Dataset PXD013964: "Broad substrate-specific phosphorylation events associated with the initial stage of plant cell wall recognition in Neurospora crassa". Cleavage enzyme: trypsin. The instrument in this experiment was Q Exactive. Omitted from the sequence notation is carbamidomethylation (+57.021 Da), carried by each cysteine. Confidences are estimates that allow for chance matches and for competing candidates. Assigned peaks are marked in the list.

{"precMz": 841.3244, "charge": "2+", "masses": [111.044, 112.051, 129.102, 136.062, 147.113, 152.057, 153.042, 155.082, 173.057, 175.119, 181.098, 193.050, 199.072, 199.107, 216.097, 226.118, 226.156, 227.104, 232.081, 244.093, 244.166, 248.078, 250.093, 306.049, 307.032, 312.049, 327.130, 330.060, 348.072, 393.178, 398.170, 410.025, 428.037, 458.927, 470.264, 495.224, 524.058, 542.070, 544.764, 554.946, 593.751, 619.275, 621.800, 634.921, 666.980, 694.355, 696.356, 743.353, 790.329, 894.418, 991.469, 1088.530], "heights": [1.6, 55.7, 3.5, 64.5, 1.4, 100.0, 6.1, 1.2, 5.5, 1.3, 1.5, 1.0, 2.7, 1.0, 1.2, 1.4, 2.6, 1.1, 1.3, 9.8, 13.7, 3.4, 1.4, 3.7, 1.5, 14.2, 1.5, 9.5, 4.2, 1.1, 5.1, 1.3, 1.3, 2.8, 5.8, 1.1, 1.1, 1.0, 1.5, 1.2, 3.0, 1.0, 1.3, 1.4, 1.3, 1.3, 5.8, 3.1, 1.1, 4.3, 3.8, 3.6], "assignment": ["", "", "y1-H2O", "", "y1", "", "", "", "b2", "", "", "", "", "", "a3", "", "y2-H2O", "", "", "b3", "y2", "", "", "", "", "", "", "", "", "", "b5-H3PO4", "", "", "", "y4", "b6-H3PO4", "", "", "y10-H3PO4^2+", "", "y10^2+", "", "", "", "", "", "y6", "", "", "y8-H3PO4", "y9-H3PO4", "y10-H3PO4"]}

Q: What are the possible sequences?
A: DGAAT(+79.97)PPS(+79.97)EPEPEPK, probability 0.98

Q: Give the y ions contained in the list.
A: y1, y2, y4, y6 and y10.

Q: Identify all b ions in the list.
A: b2 and b3.

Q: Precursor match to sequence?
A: The calculated value is m/z 841.3233, and the resulting error is +1.3 ppm.

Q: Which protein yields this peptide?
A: Uncharacterized protein (NCU06742, Q1K8U1), residues 270 to 284.